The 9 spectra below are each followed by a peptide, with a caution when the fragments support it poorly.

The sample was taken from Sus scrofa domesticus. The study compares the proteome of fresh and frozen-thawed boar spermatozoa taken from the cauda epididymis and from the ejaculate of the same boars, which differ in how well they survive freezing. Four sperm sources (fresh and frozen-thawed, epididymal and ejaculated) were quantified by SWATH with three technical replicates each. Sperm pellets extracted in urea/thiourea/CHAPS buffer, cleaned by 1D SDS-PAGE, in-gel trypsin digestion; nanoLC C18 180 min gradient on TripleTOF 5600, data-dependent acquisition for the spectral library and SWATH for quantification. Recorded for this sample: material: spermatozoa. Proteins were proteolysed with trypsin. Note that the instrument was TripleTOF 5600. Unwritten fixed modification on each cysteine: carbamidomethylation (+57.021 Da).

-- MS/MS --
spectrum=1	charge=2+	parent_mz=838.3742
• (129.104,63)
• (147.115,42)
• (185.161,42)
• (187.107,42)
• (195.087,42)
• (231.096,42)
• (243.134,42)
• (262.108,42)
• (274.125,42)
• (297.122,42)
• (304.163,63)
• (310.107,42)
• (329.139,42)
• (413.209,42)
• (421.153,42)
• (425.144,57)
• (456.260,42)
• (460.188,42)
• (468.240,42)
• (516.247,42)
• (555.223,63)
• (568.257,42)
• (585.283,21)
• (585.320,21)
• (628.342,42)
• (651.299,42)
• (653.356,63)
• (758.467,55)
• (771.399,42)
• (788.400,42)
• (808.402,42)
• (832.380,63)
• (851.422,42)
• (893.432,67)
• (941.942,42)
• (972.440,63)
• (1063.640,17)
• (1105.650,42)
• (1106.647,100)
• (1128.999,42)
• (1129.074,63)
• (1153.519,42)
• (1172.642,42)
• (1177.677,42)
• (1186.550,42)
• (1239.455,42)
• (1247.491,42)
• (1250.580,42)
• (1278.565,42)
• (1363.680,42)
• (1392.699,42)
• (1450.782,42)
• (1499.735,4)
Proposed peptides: no peptide assigned

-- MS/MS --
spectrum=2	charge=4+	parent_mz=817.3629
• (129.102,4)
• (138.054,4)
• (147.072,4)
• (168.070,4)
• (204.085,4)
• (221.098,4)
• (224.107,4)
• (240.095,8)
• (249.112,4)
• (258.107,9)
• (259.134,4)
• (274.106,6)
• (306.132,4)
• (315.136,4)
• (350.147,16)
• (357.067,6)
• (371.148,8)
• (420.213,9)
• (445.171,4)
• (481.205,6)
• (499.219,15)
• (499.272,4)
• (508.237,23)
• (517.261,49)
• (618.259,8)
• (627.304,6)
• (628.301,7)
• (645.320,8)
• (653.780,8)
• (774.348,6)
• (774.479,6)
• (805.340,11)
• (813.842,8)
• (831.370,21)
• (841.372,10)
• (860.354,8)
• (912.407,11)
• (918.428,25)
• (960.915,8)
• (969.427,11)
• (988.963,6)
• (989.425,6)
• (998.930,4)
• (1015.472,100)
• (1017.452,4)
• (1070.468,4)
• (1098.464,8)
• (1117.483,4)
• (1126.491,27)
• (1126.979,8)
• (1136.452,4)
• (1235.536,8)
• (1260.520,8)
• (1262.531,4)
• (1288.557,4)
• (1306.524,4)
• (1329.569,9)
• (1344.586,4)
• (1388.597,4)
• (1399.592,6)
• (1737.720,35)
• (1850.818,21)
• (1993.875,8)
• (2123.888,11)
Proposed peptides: not identified

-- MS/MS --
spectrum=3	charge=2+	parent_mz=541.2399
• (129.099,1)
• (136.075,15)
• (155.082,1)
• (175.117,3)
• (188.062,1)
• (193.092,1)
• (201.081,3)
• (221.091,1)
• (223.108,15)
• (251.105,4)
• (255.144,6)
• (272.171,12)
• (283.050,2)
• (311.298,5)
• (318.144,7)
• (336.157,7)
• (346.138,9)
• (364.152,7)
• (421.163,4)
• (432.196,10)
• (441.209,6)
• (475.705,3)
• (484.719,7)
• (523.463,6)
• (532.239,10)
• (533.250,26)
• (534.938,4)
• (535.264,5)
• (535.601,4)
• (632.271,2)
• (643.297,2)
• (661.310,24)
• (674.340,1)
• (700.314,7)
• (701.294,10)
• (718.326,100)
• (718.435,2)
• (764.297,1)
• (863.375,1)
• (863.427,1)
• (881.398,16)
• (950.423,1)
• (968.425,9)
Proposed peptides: no peptide assigned

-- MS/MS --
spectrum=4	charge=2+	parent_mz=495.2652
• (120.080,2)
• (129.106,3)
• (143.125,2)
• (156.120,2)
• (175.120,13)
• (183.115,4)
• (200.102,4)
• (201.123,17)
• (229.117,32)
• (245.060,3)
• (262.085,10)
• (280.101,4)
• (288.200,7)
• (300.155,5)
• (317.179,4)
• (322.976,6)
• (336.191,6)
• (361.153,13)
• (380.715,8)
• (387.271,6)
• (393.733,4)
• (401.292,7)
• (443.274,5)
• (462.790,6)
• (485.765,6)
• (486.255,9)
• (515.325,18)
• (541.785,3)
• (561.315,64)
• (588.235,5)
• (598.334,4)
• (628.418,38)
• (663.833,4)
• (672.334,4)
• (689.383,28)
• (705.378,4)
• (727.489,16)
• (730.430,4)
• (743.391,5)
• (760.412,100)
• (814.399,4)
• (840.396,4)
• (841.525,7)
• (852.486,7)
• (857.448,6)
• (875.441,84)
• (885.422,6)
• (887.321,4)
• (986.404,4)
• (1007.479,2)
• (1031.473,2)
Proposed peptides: unknown

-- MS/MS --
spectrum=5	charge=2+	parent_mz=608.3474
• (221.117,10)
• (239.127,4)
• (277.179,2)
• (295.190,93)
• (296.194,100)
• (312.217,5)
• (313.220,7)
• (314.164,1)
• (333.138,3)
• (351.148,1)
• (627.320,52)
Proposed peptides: no reliable match

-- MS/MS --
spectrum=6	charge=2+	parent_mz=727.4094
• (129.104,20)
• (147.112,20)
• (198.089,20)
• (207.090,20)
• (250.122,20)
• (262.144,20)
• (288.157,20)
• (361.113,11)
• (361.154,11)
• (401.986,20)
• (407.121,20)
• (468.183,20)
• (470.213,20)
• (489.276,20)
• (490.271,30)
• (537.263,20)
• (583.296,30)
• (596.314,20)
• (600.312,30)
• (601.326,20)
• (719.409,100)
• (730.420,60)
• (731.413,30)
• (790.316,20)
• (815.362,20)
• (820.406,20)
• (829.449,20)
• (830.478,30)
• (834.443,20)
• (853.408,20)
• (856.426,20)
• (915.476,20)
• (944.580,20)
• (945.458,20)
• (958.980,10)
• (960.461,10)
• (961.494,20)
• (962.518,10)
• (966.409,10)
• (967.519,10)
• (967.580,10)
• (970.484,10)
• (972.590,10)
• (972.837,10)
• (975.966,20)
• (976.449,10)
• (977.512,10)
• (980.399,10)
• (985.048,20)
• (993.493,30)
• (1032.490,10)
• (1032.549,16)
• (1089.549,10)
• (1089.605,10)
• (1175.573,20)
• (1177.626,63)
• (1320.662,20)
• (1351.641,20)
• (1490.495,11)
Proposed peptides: unidentified

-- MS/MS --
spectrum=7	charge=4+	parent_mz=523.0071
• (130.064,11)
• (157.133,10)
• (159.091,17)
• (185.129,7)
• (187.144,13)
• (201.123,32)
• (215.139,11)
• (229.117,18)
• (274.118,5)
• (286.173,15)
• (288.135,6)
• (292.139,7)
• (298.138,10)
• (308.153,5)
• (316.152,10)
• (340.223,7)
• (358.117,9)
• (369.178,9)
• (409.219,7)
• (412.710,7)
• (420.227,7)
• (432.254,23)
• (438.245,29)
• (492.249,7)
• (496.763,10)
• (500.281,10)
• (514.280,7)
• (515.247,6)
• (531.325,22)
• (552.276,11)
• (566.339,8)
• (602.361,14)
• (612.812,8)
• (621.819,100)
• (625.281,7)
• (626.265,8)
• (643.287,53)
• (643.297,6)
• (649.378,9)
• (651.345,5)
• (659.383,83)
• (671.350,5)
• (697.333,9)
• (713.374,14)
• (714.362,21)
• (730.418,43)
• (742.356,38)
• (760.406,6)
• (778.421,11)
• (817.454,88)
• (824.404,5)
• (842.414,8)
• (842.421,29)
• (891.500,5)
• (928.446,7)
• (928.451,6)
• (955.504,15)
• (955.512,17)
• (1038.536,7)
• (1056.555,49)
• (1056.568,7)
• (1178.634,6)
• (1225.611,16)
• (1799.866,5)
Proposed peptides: no confident match

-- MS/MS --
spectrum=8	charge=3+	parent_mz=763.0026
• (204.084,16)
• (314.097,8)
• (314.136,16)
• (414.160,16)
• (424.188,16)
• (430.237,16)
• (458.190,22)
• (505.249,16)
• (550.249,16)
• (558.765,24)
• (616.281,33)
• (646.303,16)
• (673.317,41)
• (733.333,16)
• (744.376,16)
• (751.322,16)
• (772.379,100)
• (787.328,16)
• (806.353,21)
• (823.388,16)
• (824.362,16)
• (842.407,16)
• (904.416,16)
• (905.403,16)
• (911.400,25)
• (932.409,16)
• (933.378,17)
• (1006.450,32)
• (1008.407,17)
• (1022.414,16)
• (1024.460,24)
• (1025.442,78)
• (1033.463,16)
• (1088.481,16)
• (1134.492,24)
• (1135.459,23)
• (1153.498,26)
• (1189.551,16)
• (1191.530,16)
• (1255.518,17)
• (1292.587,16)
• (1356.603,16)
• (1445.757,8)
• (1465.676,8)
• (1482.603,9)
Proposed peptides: no reliable match

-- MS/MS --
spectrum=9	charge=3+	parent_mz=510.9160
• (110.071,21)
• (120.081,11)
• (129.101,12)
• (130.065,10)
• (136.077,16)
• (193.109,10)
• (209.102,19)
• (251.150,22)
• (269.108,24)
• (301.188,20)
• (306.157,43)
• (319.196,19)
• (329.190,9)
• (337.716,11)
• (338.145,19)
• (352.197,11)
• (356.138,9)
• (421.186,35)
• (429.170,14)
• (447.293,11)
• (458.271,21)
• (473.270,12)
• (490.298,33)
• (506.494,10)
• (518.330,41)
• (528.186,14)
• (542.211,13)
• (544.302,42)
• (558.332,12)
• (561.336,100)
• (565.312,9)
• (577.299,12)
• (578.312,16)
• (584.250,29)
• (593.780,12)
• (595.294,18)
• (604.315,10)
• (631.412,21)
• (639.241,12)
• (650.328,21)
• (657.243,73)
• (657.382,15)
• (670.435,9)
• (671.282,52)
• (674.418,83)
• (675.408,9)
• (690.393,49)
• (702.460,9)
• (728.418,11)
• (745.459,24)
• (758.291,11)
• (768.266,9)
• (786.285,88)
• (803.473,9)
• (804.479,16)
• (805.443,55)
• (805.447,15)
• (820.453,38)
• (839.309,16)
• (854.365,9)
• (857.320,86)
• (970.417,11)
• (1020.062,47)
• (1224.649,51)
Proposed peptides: no confident match